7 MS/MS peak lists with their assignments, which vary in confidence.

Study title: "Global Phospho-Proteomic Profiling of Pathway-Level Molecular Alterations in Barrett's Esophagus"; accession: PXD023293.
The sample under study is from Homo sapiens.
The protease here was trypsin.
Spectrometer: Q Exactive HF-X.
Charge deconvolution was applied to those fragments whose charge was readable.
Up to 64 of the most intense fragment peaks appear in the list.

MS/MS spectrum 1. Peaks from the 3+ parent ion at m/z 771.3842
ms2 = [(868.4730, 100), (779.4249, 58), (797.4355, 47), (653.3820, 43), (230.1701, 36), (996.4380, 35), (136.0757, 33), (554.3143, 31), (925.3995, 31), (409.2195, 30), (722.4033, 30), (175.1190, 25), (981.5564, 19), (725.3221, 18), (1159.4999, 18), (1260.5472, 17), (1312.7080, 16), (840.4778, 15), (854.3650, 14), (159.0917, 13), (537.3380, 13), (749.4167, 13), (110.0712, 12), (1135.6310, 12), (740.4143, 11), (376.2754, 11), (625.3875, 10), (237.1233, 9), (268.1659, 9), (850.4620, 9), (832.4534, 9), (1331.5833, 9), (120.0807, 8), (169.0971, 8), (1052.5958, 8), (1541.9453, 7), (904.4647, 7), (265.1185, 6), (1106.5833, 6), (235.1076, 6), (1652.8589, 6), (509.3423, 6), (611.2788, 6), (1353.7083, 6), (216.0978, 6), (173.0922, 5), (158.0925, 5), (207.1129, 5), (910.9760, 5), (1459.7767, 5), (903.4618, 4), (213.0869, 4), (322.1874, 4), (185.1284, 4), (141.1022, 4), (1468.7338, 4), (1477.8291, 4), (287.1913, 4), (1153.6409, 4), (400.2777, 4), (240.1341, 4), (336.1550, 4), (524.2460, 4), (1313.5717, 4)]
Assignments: 175.1190 [y1+]; 322.1874 [y2+]; 409.2195 [y3+]; 524.2460 [y4+]; 611.2788 [y5+]; 725.3221 [y6+]; 854.3650 [y7+]; 925.3995 [y8+]; 996.4380 [y9+]; 1159.4999 [y10+]; 1260.5472 [y11+]; 1331.5833 [y12+]; 287.1913 [b1+]; 554.3143 [b4+]; 653.3820 [b5+]; 740.4143 [b6+]; 797.4355 [b7+]; 868.4730 [b8+]; 981.5564 [b9+]; 1052.5958 [b10+]; 1153.6409 [b11+]; 158.0925 [y1-NH3+]; 1313.5717 [y12-H2O+]; 722.4033 [b6-H2O+]; 779.4249 [b7-H2O+]; 850.4620 [b8-H2O+]; 1135.6310 [b11-H2O+]; 625.3875 [a5+]; 840.4778 [a8+]; 173.0922 [int(AT)]; 185.1284 [int(AL)]; 207.1129 [int(YA-CO)]; 216.0978 [int(SGA)]; 235.1076 [int(YA)]; 237.1233 [int(TY-CO)]; 265.1185 [int(TY)]; 336.1550 [int(ATY)]; 120.0807 [imm F]; 136.0757 [imm Y]; 230.1701 [whole tag]
Rank 1: [TMT6plex]-GPP[Oxidation]GVSGALATYAAENSDSFR
Match probability: 70%

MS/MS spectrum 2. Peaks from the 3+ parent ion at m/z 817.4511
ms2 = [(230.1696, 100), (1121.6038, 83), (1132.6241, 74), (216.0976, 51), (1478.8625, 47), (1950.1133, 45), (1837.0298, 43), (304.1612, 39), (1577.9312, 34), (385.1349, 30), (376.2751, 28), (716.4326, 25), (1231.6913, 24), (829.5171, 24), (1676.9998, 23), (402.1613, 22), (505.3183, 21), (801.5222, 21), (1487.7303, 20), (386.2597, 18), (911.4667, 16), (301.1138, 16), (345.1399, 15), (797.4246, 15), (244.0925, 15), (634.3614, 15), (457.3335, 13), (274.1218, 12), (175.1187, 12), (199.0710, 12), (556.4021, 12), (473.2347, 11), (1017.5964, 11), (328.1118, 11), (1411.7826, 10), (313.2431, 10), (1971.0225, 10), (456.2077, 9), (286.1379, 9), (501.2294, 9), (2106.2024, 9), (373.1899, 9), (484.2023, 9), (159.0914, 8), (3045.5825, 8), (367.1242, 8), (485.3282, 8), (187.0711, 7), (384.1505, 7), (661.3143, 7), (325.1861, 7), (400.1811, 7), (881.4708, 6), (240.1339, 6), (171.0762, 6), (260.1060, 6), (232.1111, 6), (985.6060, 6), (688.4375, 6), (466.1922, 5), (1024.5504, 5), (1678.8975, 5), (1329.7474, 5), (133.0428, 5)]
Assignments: 376.2751 [y1+]; 505.3183 [y2+]; 634.3614 [y3+]; 797.4246 [y4+]; 911.4667 [y5+]; 1024.5504 [y6+]; 1121.6038 [y7+]; 1478.8625 [y8+]; 1577.9312 [y9+]; 1676.9998 [y10+]; 1837.0298 [y11+]; 1950.1133 [y12+]; 2106.2024 [y14+]; 216.0976 [b2+]; 345.1399 [b3+]; 402.1613 [b4+]; 501.2294 [b5+]; 1329.7474 [b10+]; 199.0710 [b2-NH3+]; 328.1118 [b3-NH3+]; 384.1505 [b4-H2O+]; 385.1349 [b4-NH3+]; 484.2023 [b5-NH3+]; 473.2347 [a5+]; 187.0711 [int(EG)]; 232.1111 [int(C[Carbamidomethyl]V-CO)]; 244.0925 [int(NE)]; 260.1060 [int(C[Carbamidomethyl]V)]; 274.1218 [int(LC[Carbamidomethyl])]; 286.1379 [int(EGV)]; 301.1138 [int(NEG)]; 325.1861 [int(PLN)]; 373.1899 [int(VLC[Carbamidomethyl])]; 400.1811 [int(NEGV)]; 457.3335 [int(VK[TMT6plex])]; 556.4021 [int(VVK[TMT6plex])]; 716.4326 [int(C[Carbamidomethyl]VVK[TMT6plex])]; 133.0428 [imm C(cam)]; 230.1696 [whole tag]
Rank 1: TNEGVLC[Carbamidomethyl]VVK[TMT6plex]PLNYEEK[TMT6plex]
Match probability: 99%
Modified residues: carbamidomethylation on C7, a TMT 6/10/11-plex tag on K10 and a TMT 6/10/11-plex tag on K17
Chemical formula: C103[13C]8H182N24[15N]2O33S

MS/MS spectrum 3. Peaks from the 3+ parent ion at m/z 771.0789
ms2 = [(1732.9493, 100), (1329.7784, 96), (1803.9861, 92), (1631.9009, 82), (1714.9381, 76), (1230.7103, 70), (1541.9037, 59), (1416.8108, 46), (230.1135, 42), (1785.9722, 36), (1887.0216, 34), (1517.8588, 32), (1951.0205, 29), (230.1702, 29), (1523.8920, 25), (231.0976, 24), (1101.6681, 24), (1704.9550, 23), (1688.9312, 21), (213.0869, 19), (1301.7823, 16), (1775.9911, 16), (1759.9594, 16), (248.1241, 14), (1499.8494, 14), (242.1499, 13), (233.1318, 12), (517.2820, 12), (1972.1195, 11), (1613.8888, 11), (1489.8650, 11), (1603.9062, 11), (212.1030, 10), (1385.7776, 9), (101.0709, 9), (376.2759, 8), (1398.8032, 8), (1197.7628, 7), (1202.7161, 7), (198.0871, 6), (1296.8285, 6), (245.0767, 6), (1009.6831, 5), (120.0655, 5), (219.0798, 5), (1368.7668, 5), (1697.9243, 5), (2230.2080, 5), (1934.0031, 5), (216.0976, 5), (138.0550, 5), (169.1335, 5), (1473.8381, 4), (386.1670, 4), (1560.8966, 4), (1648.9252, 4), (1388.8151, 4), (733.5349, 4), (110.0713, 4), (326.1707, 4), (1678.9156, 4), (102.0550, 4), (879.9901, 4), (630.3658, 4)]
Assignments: 120.0655 [y1+]; 248.1241 [y2+]; 517.2820 [b3+]; 630.3658 [b4+]; 1101.6681 [b6+]; 1230.7103 [b7+]; 1329.7784 [b8+]; 1416.8108 [b9+]; 1517.8588 [b10+]; 1631.9009 [b11+]; 1732.9493 [b12+]; 1803.9861 [b13+]; 1951.0205 [b14+]; 102.0550 [y1-H2O+]; 230.1135 [y2-H2O+]; 231.0976 [y2-NH3+]; 1398.8032 [b9-H2O+]; 1499.8494 [b10-H2O+]; 1613.8888 [b11-H2O+]; 1714.9381 [b12-H2O+]; 1785.9722 [b13-H2O+]; 1887.0216 [b14-CH4SO+]; 1934.0031 [b14-NH3+]; 1202.7161 [a7+]; 1301.7823 [a8+]; 1388.8151 [a9+]; 1489.8650 [a10+]; 1603.9062 [a11+]; 1704.9550 [a12+]; 1775.9911 [a13+]; 198.0871 [int(TN-H2O)]; 216.0976 [int(TN)]; 219.0798 [int(AM[Oxidation])]; 242.1499 [int(IQ)]; 101.0709 [imm Q]; 230.1702 [whole tag]
Rank 1: [TMT6plex]-SAELNK[TMT6plex]EVSTNTAM[Oxidation]IQT
Match probability: 99%
Modified residues: a TMT 6/10/11-plex tag on the N-terminus, a TMT 6/10/11-plex tag on K6 and oxidation on M14
Chemical formula: C91[13C]8H169N23[15N]2O35S

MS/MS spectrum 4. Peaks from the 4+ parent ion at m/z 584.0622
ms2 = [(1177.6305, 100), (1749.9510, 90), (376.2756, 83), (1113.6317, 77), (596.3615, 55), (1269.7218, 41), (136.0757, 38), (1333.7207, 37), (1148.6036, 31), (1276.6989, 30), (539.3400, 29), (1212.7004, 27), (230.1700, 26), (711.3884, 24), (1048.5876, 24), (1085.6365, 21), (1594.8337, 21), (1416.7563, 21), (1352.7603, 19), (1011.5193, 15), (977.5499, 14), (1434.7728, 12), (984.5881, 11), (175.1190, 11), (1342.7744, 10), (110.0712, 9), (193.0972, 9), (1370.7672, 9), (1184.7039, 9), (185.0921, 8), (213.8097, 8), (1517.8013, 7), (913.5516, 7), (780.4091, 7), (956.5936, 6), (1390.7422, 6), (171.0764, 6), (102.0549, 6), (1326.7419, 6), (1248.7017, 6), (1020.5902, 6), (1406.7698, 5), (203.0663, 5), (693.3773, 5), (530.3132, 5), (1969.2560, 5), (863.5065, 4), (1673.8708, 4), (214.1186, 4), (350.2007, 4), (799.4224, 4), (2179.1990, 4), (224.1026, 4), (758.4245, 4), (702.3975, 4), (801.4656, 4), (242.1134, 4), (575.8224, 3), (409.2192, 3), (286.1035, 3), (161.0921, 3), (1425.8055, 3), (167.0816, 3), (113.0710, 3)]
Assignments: 376.2756 [y1+]; 539.3400 [y2+]; 596.3615 [y3+]; 711.3884 [y4+]; 863.5065 [b3+]; 977.5499 [b4+]; 1048.5876 [b5+]; 1177.6305 [b6+]; 1276.6989 [b7+]; 1333.7207 [b8+]; 1434.7728 [b9+]; 693.3773 [y4-H2O+]; 780.4091 [y5-H2O+]; 913.5516 [b4-CH4SO+]; 984.5881 [b5-CH4SO+]; 1113.6317 [b6-CH4SO+]; 1212.7004 [b7-CH4SO+]; 1269.7218 [b8-CH4SO+]; 1370.7672 [b9-CH4SO+]; 1416.7563 [b9-H2O+]; 1517.8013 [b10-H2O+]; 1673.8708 [b12-CH4SO+]; 1020.5902 [a5+]; 1248.7017 [a7+]; 1406.7698 [a9+]; 203.0663 [int(SN[Deamidated])]; 102.0549 [imm E]; 136.0757 [imm Y]; 230.1700 [whole tag]
Rank 1: [TMT6plex]-M[Oxidation]K[TMT6plex]ENAEVGTTSN[Deamidated]GYK[TMT6plex]
Match probability: 90%
Modified residues: a TMT 6/10/11-plex tag on the N-terminus, oxidation on M1, a TMT 6/10/11-plex tag on K2, deamidation on N12 and a TMT 6/10/11-plex tag on K15
Chemical formula: C91[13C]12H168N21[15N]3O34S

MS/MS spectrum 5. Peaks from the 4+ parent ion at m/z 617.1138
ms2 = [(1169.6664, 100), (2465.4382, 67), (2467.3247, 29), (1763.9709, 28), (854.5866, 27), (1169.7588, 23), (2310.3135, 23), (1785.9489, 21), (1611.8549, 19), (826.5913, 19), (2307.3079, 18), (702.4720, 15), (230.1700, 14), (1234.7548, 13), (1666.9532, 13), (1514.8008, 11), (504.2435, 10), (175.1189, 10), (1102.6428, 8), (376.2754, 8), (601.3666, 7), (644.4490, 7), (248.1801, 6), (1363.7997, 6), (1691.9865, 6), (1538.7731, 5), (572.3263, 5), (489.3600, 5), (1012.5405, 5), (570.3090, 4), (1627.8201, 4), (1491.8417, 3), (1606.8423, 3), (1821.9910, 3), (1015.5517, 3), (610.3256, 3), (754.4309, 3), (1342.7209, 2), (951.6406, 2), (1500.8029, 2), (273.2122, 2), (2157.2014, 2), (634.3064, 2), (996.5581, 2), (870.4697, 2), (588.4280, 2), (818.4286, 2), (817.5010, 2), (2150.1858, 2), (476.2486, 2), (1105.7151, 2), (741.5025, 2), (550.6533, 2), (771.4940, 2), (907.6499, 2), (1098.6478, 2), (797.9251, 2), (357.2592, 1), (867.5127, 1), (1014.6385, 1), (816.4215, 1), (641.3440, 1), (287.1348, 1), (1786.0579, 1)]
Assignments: 376.2754 [y1+]; 489.3600 [y2+]; 588.4280 [y3+]; 702.4720 [y4+]; 817.5010 [y5+]; 1102.6428 [y7+]; 1514.8008 [y11+]; 1611.8549 [y12+]; 1821.9910 [y14+]; 644.4490 [b2+]; 741.5025 [b3+]; 854.5866 [b4+]; 951.6406 [b5+]; 1105.7151 [b7+]; 1234.7548 [b8+]; 1363.7997 [b9+]; 1763.9709 [b12+]; 1342.7209 [y9-H2O+]; 797.9251 [y12-NH3++]; 826.5913 [a4+]; 2465.4382 [parent+]; 230.1700 [whole tag]
Rank 1: [TMT6plex]-GK[TMT6plex]PLPPGEEERN[Deamidated]NVLK[TMT6plex]
Match probability: 90%
Other possibilities: [TMT6plex]-GK[TMT6plex]PLPPGEEERNN[Deamidated]VLK[TMT6plex] (confidence 5%)
The doubt is over which residue is modified.
Modified residues: a TMT 6/10/11-plex tag on the N-terminus, a TMT 6/10/11-plex tag on K2, deamidation on N12 and a TMT 6/10/11-plex tag on K16
Chemical formula: C101[13C]12H188N25[15N]3O32

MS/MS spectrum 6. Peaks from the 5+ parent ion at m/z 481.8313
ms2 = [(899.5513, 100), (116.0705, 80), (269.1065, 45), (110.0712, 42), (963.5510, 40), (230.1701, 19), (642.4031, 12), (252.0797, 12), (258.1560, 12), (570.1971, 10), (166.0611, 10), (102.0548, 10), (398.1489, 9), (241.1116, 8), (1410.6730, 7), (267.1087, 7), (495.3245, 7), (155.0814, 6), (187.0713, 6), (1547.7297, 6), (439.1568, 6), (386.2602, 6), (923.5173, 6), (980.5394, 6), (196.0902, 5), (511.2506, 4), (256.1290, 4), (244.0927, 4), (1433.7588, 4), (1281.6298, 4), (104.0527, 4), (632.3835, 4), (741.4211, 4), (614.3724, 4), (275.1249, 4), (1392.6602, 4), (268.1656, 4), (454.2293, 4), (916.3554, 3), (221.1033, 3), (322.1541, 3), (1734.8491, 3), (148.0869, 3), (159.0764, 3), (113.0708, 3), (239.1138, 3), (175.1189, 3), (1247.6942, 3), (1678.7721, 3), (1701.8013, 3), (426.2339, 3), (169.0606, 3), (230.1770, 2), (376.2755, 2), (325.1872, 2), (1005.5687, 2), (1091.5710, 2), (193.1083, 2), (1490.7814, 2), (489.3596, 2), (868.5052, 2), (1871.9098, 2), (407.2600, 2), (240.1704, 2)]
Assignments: 116.0705 [y1+]; 269.1065 [b2+]; 398.1489 [b3+]; 570.1971 [b5+]; 1678.7721 [b13+]; 256.1290 [y3-H2O+]; 241.1116 [a2+]; 244.0927 [int(GEG)]; 268.1656 [int(PGL)]; 325.1872 [int(PGLG)]; 439.1568 [int(HEGD)]; 454.2293 [int(PGLGE)]; 511.2506 [int(PGLGEG)]; 632.3835 [int(HHK[TMT6plex])]; 923.5173 [int(PGHHHK[TMT6plex])]; 102.0548 [imm E]; 104.0527 [imm M]; 110.0712 [imm H]; 230.1701 [whole tag]
Rank 1: MHEGDEGPGHHHK[TMT6plex]PGLGEGTP
Match probability: 85%
Modified residues: a TMT 6/10/11-plex tag on K13
Chemical formula: C99[13C]4H154N31[15N]O33S

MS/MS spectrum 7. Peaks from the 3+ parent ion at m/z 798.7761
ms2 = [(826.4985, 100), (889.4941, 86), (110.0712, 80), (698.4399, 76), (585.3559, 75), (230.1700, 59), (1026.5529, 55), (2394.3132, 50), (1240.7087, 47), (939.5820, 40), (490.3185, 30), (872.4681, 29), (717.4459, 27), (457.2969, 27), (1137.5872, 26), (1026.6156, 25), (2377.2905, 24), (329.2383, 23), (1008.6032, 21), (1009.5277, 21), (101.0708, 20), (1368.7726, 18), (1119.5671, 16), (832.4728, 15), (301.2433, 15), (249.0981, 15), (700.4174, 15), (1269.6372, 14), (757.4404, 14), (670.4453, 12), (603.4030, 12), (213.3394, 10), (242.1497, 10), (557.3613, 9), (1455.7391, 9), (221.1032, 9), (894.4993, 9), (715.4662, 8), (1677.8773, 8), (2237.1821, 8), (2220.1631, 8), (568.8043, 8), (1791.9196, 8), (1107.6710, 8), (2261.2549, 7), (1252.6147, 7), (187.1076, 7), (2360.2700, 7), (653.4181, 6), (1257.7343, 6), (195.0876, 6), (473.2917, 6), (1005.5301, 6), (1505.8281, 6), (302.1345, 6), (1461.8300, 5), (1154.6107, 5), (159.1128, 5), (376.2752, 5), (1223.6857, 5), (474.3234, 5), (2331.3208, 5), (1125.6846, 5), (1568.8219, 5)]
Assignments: 490.3185 [y2+]; 603.4030 [y3+]; 717.4459 [y4+]; 832.4728 [y5+]; 889.4941 [y6+]; 1026.5529 [y7+]; 1154.6107 [y8+]; 1269.6372 [y9+]; 1455.7391 [y11+]; 1568.8219 [y12+]; 329.2383 [b1+]; 457.2969 [b2+]; 585.3559 [b3+]; 698.4399 [b4+]; 826.4985 [b5+]; 939.5820 [b6+]; 1026.6156 [b7+]; 1125.6846 [b8+]; 1240.7087 [b9+]; 1368.7726 [b10+]; 1505.8281 [b11+]; 1677.8773 [b13+]; 1791.9196 [b14+]; 473.2917 [y2-NH3+]; 700.4174 [y4-NH3+]; 872.4681 [y6-NH3+]; 1009.5277 [y7-NH3+]; 1137.5872 [y8-NH3+]; 568.8043 [y8-H2O++]; 1252.6147 [y9-NH3+]; 1008.6032 [b7-H2O+]; 1107.6710 [b8-H2O+]; 1223.6857 [b9-NH3+]; 301.2433 [a1+]; 557.3613 [a3+]; 670.4453 [a4+]; 2394.3132 [parent+]; 159.1128 [int(SV-CO)]; 187.1076 [int(SV)]; 195.0876 [int(HG)]; 242.1497 [int(QL)]; 302.1345 [int(SVD)]; 101.0708 [imm Q]; 110.0712 [imm H]; 230.1700 [whole tag]
Rank 1: [TMT6plex]-VQQLQISVDQHGDNLK[TMT6plex]N
Match probability: 99%
Modified residues: a TMT 6/10/11-plex tag on the N-terminus and a TMT 6/10/11-plex tag on K16
Chemical formula: C97[13C]8H174N28[15N]2O33